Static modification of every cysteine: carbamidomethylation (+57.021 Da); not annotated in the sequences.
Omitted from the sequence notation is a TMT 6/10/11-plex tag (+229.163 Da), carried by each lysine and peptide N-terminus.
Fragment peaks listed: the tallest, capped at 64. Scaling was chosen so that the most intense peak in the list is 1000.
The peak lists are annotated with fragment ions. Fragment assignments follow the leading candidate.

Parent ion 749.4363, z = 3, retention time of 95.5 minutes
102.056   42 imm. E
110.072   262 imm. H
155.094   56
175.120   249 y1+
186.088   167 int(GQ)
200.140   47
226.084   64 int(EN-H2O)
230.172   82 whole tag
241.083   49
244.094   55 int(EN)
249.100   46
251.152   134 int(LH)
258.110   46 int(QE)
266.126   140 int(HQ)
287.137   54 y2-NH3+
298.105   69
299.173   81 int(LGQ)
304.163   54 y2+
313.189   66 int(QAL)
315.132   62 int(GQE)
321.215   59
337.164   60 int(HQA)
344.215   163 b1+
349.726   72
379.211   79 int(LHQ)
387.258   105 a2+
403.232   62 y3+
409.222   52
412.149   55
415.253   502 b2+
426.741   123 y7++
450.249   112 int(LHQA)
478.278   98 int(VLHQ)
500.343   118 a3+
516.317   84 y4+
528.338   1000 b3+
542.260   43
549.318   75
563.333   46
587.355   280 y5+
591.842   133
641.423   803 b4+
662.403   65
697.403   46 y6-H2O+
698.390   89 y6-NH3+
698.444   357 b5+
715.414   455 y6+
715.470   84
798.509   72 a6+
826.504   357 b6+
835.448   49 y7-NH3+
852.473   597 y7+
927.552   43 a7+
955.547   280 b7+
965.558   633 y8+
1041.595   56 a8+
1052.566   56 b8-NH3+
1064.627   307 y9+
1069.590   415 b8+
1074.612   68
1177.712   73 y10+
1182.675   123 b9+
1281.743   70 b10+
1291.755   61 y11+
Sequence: NAILGQENLVLHQALVER (0.99)
Modifications: only the fixed ones
Precursor mass error: +5.6 ppm
Share of listed intensity explained: 90%
Bond coverage: 17 of 17
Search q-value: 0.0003
Measured neutral mass: 2245.287 Da
Stretches of unproven order: none

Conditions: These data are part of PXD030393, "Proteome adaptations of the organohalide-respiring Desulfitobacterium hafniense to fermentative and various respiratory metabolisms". Taxon: Desulfitobacterium hafniense DCB-2. Enzymatic digestion was performed using trypsin. Setup: Orbitrap Fusion Lumos, HCD.